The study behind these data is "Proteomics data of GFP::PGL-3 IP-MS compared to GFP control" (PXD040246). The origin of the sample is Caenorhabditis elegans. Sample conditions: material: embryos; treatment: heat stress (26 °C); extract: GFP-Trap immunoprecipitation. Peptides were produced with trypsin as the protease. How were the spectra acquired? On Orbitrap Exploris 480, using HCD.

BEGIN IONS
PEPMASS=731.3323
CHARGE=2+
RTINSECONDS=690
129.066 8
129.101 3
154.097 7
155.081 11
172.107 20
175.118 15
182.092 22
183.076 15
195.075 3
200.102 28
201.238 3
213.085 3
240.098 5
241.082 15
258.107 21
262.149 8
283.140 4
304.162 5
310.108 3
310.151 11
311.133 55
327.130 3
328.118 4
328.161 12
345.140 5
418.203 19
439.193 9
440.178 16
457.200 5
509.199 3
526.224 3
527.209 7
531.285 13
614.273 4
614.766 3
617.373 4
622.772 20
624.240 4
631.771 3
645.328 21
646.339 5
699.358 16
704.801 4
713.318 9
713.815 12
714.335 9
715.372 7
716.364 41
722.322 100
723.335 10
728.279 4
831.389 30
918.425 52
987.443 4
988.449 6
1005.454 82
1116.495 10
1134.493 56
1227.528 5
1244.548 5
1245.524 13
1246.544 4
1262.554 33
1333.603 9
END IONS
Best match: QAQESSDANLNER
Probability: 99%
Other contenders: none
Modifications: none
Precursor error: +0.6 ppm
Protein match: Ras GTPase-activating protein-binding protein gtbp-1 (gtbp-1, Q21351)
Position in protein: 314-326
Taxon: Caenorhabditis elegans
Precursor neutral mass: 1460.650 Da
Order not fixed by the main ion series: none
Peak assignments: 172.11 a2 | 175.12 y1 | 182.09 b2-H2O | 183.08 b2-NH3 | 200.10 b2 | 240.10 int. QE-H2O | 258.11 int. QE | 304.16 y2 | 310.15 b3-H2O | 311.13 b3-NH3 | 327.13 int. QES-H2O | 328.16 b3 | 345.14 int. QES | 418.20 y3 | 439.19 b4-H2O | 440.18 b4-NH3 | 457.20 b4 | 526.22 b5-H2O | 527.21 b5-NH3 | 531.29 y4 | 622.77 y11-H2O^2 | 645.33 y5 | 716.36 y6 | 722.32 p-H2O^2 | 728.28 b7-H2O | 831.39 y7 | 918.43 y8 | 987.44 y9-H2O | 1005.45 y9 | 1116.50 y10-H2O | 1134.49 y10 | 1244.55 y11-H2O | 1245.52 y11-NH3 | 1262.55 y11 | 1333.60 y12